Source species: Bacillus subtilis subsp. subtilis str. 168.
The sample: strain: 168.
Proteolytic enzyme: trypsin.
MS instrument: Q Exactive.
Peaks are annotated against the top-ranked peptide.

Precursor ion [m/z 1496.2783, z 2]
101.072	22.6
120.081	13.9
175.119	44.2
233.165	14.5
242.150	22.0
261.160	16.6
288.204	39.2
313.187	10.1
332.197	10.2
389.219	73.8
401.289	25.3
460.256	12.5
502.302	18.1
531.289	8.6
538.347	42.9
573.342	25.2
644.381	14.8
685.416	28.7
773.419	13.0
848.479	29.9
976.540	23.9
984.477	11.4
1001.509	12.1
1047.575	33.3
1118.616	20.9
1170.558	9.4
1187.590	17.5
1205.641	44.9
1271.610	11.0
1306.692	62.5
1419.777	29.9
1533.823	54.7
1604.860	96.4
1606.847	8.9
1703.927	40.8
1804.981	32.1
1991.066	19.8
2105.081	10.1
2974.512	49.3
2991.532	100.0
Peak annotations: {"175.119": "y1 +R", "288.204": "y2 +L", "401.289": "y3 +I", "538.347": "y4 +H", "685.416": "y5 +F", "848.479": "y6 +Y", "976.540": "y7 +Q", "1047.575": "y8 +A", "1118.616": "y9 +A", "1205.641": "y10 +S", "1306.692": "y11 +T", "1419.777": "y12 +L", "1533.823": "y13 +N", "1604.860": "y14 +A", "1703.927": "y15 +V", "1804.981": "y16 +T", "1991.066": "y17 +W", "2105.081": "y18 +N", "261.160": "b2 +FL", "389.219": "b3 +Q", "502.302": "b4 +L", "573.342": "b5 +A", "644.381": "b6 +A", "773.419": "b7 +E", "1001.509": "b9 +NN", "1187.590": "b10 +W", "984.477": "b9-NH3", "1170.558": "b10-NH3", "1271.610": "b11-NH3", "233.165": "a2", "242.150": "int. LQ", "313.187": "int. QLA", "101.072": "immonium Q", "120.081": "immonium F"}
Peptide matches: {"FLQLAAENNWTVANLTSAAQYFHILR": 0.99}
Formula: C138H207N37O38 | Error: +0.6 ppm | Share of listed intensity explained: 84% | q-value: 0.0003 | Protein match: 2-oxoglutarate dehydrogenase E1 component (odhA, P23129) | Residues: 741-766 | Organism: Bacillus subtilis | Measured neutral mass: 2990.542 Da | Residues whose order the peaks leave open: F1-L2